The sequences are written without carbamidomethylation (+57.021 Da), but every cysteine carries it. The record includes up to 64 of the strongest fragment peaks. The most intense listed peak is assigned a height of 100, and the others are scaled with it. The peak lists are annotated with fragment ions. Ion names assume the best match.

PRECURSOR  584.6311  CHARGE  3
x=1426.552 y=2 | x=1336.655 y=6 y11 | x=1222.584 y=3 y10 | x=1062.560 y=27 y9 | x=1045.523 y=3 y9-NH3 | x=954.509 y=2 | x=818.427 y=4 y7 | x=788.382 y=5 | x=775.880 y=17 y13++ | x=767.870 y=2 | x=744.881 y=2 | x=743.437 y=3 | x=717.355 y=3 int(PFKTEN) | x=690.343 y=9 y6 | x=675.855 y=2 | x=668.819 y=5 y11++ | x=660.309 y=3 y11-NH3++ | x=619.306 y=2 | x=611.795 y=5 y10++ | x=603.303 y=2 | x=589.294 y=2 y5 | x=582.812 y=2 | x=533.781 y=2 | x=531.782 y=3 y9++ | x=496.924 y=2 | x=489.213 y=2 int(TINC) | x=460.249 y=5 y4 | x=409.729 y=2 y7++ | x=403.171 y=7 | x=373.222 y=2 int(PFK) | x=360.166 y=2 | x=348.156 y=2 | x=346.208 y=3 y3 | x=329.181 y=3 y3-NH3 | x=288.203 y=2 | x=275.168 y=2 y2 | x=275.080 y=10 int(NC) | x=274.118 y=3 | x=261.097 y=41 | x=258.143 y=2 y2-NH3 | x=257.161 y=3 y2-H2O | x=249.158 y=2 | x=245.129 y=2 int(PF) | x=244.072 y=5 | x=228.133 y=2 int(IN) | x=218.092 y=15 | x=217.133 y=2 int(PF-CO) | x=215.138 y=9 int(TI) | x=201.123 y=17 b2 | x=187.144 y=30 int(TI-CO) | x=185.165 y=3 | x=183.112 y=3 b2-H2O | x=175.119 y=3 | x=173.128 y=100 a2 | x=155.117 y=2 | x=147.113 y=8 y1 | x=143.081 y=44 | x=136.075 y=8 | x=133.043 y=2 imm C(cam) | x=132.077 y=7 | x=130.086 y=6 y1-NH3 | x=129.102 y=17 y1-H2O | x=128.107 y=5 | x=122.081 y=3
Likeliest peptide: TVTINCPFKTENAQK via the M+1 peak (prob. 90%)
Molecular formula: C75H123N21O25S
Theoretical neutral mass: 1749.8720 Da
Explained intensity: 64%
Species: Homo sapiens

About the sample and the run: Derived from Homo sapiens. Recorded for this sample: material: urine; method: MStern blot, Q Exactive, 75 min gradient, DDA. Protease used: trypsin. Dissociation method: HCD.